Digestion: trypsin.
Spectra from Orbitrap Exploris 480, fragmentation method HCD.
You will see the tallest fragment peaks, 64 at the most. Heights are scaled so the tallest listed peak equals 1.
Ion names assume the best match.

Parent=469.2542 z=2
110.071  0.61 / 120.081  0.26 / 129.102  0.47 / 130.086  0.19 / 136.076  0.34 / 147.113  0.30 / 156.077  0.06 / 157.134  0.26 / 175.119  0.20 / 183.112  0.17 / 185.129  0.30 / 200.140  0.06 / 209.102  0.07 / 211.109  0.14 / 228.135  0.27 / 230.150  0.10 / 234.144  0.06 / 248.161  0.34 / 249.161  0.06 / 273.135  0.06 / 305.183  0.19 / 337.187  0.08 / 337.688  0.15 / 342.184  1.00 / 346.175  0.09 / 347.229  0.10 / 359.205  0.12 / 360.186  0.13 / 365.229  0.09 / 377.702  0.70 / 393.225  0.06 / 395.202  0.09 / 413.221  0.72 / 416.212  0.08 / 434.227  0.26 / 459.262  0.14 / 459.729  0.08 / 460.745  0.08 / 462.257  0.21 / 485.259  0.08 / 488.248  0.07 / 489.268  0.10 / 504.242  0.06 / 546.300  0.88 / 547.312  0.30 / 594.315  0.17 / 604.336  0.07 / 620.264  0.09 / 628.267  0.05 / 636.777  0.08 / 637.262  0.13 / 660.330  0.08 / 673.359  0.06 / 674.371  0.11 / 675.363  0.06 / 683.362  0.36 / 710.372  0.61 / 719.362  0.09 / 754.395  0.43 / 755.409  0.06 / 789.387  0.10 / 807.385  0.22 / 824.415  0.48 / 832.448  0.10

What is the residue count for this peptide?
8 residues in total.

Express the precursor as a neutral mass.
936.494 Da, where the mass equals 2 times (m/z − 1.00728).

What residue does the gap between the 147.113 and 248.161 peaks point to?
Gap of 101.048 observed, consistent with residue mass 101.048 for threonine (T).

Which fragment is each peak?
129.102 → y1-H2O
130.086 → y1-NH3
136.076 → imm(Y)
147.113 → y1
200.140 → a2
209.102 → y4-NH3 2+
211.109 → b2-NH3
228.135 → b2
230.150 → y2-H2O
248.161 → y2
305.183 → y3
416.212 → y4-H2O
434.227 → y4
460.745 → parent-NH3 2+
547.312 → y5
710.372 → y6
807.385 → y7-NH3
824.415 → y7

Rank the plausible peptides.
LNYIEGTK
Estimated probability: 99%
Competing matches: none
Probably mixed in: NKEDQYEHLDAADVTK (4+), giving y3 347.229, y4 462.257, y6 604.336, y7 719.362, y8 832.448